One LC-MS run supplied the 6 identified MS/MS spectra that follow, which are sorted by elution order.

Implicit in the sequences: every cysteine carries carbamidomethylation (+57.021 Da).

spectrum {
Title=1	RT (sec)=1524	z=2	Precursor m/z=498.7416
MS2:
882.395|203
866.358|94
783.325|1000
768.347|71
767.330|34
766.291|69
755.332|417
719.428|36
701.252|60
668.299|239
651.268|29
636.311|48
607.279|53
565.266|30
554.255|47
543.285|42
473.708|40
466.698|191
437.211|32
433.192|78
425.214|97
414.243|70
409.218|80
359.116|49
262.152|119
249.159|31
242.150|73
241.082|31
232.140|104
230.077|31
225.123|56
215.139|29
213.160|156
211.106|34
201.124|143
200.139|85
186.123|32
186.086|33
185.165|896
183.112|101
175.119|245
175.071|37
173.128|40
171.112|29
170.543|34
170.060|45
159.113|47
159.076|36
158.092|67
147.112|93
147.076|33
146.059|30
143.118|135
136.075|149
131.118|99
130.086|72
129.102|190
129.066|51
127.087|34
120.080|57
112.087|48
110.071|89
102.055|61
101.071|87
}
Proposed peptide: LVDNEYSR isolated at M+1 0.90
PTMs: none
Measured neutral mass: 995.469 Da (M+1 peak)
Fragment matches:
* 175.119 = y1
* 262.152 = y2
* 425.214 = y3
* 554.255 = y4
* 668.299 = y5
* 783.325 = y6
* 882.395 = y7
* 213.160 = b2
* 158.092 = y1-17
* 651.268 = y5-17
* 185.165 = a2
* 230.077 = int(DN)
* 359.116 = int(DNE)
* 102.055 = Imm-E
* 112.087 = Imm-R-17
* 136.075 = Imm-Y

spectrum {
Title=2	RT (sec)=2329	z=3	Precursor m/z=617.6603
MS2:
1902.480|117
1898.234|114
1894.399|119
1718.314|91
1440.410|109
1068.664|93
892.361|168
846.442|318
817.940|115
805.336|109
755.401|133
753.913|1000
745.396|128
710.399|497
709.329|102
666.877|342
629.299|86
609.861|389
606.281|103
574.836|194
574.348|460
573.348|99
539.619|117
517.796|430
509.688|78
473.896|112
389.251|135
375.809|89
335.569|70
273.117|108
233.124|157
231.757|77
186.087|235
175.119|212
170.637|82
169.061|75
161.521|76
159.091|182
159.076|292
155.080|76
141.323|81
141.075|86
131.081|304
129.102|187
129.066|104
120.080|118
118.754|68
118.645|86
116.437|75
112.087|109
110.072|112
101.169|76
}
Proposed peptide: SAGQSSNALPVAPRPQNR isolated at M+1 0.99
PTMs: none
Species: Marchantia polymorpha
Measured neutral mass: 1849.959 Da (M+1 peak)
Fragment matches:
* 175.119 = y1
* 517.796 = y9^2
* 574.348 = y10^2
* 609.861 = y11^2
* 666.877 = y12^2
* 710.399 = y13^2
* 753.913 = y14^2
* 817.940 = y15^2
* 846.442 = y16^2
* 159.076 = b2
* 745.396 = y14-17^2
* 131.081 = a2
* 129.066 = int(AG)
* 186.087 = int(GQ)
* 273.117 = int(GQS)
* 112.087 = Imm-R-17

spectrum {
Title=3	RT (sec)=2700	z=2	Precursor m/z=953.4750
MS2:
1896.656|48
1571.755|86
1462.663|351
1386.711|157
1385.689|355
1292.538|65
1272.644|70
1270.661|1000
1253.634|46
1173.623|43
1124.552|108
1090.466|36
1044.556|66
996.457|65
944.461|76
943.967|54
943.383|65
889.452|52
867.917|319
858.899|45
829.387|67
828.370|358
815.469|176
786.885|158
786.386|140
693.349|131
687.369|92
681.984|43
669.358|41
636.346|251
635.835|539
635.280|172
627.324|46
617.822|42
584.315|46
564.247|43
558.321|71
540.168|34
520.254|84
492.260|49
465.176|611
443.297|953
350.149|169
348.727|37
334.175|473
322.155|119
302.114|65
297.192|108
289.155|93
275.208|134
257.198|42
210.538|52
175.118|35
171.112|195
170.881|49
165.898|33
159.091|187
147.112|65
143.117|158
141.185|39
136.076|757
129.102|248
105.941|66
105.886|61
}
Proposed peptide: AVYWDPETQKEDPAKK isolated at M+1 0.99
PTMs: none
Measured neutral mass: 1904.935 Da (M+1 peak)
Fragment matches:
* 147.112 = y1
* 275.208 = y2
* 443.297 = y4
* 558.321 = y5
* 687.369 = y6
* 815.469 = y7
* 1044.556 = y9
* 1270.661 = y11
* 635.835 = y11^2
* 1385.689 = y12
* 693.349 = y12^2
* 1571.755 = y13
* 786.386 = y13^2
* 867.917 = y14^2
* 171.112 = b2
* 334.175 = b3
* 520.254 = b4
* 635.280 = b5
* 129.102 = y1-18
* 257.198 = y2-18
* 669.358 = y6-18
* 1253.634 = y11-17
* 627.324 = y11-17^2
* 143.117 = a2
* 492.260 = a4
* 943.967 = p-18^2
* 944.461 = p-17^2
* 297.192 = int(PAK)
* 302.114 = int(WD)
* 322.155 = int(YW-28)
* 350.149 = int(YW)
* 465.176 = int(YWD)
* 564.247 = int(VYWD)
* 136.076 = Imm-Y
* 159.091 = Imm-W
* 786.885 = y13^2 13C

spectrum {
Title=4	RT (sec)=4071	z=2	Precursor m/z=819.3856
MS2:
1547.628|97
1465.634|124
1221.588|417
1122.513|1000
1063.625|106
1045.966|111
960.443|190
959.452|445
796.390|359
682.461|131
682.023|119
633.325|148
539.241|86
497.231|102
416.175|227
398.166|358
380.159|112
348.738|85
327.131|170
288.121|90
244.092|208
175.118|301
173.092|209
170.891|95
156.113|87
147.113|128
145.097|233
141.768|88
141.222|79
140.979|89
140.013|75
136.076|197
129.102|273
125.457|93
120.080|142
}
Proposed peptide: TADGAVYYYNSVTGR isolated at M+1 0.99
PTMs: none
Species: Marchantia polymorpha
Measured neutral mass: 1636.757 Da (M+1 peak)
Fragment matches:
* 175.118 = y1
* 633.325 = y6
* 796.390 = y7
* 959.452 = y8
* 1122.513 = y9
* 1221.588 = y10
* 173.092 = b2
* 288.121 = b3
* 416.175 = b5
* 327.131 = b4-18
* 398.166 = b5-18
* 497.231 = b6-18
* 145.097 = a2
* 244.092 = int(ADG)
* 136.076 = Imm-Y

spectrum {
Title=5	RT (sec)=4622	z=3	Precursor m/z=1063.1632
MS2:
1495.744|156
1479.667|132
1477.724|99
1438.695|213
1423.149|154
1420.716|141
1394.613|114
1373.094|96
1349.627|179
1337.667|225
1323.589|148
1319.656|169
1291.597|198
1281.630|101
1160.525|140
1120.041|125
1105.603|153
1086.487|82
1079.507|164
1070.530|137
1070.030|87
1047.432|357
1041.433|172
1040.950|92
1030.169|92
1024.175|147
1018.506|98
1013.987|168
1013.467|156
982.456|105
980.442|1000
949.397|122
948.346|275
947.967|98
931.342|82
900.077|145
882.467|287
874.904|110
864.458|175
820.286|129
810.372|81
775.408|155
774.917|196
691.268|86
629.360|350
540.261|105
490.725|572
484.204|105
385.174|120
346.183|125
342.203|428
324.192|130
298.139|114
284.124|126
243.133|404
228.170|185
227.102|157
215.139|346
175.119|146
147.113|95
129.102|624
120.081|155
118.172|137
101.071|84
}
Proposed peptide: VKNVEEVGLHPGTEEEFMIVQEDDDNGR isolated at M+2 0.90
PTMs: none
Measured neutral mass: 3186.468 Da (M+2 peak)
Fragment matches:
* 175.119 = y1
* 346.183 = y3
* 691.268 = y6
* 1047.432 = y9
* 1160.525 = y10
* 1040.950 = y18^2
* 1373.094 = y24^2
* 1479.667 = y26^2
* 228.170 = b2
* 1105.603 = b10
* 947.967 = b17^2
* 1013.467 = b18^2
* 1070.030 = b19^2
* 931.342 = y8-17
* 101.071 = Imm-Q
* 120.081 = Imm-F
* 1070.530 = b19^2 13C

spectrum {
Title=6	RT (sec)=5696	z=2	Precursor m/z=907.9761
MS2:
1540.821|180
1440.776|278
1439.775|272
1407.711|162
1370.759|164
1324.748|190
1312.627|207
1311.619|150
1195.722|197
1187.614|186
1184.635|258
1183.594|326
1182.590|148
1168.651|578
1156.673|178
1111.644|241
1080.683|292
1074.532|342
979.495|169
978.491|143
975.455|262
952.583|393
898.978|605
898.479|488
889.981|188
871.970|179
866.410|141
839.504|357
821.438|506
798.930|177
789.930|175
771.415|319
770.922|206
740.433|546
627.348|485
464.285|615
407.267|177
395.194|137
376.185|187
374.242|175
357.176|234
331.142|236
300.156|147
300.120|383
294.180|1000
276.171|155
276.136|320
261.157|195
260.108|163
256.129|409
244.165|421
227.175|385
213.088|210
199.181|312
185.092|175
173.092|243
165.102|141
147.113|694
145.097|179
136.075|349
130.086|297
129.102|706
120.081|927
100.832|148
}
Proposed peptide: ILFQEGFIDNFIDNK isolated at M+2 0.90
PTMs: none
Species: Marchantia polymorpha
Measured neutral mass: 1813.938 Da (M+2 peak)
Fragment matches:
* 147.113 = y1
* 261.157 = y2
* 376.185 = y3
* 978.491 = y8
* 1182.590 = y10
* 1311.619 = y11
* 227.175 = b2
* 374.242 = b3
* 129.102 = y1-18
* 130.086 = y1-17
* 199.181 = a2
* 120.081 = Imm-F
* 979.495 = y8 13C
* 1183.594 = y10 13C
* 1312.627 = y11 13C

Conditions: Source organism: Marchantia polymorpha. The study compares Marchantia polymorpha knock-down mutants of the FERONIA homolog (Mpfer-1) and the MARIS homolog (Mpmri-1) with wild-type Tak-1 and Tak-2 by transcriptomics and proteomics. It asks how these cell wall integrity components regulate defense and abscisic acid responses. The peptides result from digestion with trypsin. How were the spectra acquired? On Q Exactive Plus, using HCD.